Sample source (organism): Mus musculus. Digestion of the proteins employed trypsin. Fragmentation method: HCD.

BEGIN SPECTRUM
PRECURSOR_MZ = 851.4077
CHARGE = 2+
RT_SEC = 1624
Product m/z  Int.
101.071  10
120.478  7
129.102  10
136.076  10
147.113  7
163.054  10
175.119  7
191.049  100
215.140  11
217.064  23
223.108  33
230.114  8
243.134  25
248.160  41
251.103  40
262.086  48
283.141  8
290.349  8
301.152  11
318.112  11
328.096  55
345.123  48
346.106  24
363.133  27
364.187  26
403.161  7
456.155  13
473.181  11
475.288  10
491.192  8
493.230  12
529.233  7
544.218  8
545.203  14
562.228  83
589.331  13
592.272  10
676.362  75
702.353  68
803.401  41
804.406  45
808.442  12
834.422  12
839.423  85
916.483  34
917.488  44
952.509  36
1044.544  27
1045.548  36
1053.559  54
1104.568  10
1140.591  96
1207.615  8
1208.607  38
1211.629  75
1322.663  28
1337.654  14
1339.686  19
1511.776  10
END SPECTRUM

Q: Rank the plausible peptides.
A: (carb)-M(ox)ATQASTLYSNNITK, high

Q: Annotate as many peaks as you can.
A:
191.049  b1+
1140.591  y10+
839.423  y7+
562.228  b5+
1211.629  y11+
676.362  y6+
1053.559  y9+
345.123  b3-H2O+
262.086  b2+
248.160  y2+
251.103  internal YS
952.509  y8+
223.108  internal YS-CO
1322.663  y12-NH3+
363.133  b3+
364.187  internal LYS
1339.686  y12+
545.203  b5-NH3+
589.331  y5+
301.152  internal ATQ
215.140  internal TL
473.181  b4-H2O+
136.076  imm(Y)
475.288  y4+
1511.776  y14+
163.054  a1+
129.102  y1-H2O+
101.071  imm(Q)
491.192  b4+
230.114  internal TQ
283.141  internal ATQ-H2O
544.218  b5-H2O+
147.113  y1+

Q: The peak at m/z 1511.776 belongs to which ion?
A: At m/z 1511.776: y14+, corresponding to the last 14 residues (ATQASTLYSNNITK), charge 1+.

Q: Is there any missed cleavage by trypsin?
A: It has none.

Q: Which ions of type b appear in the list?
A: b1, b2, b3, b4 and b5.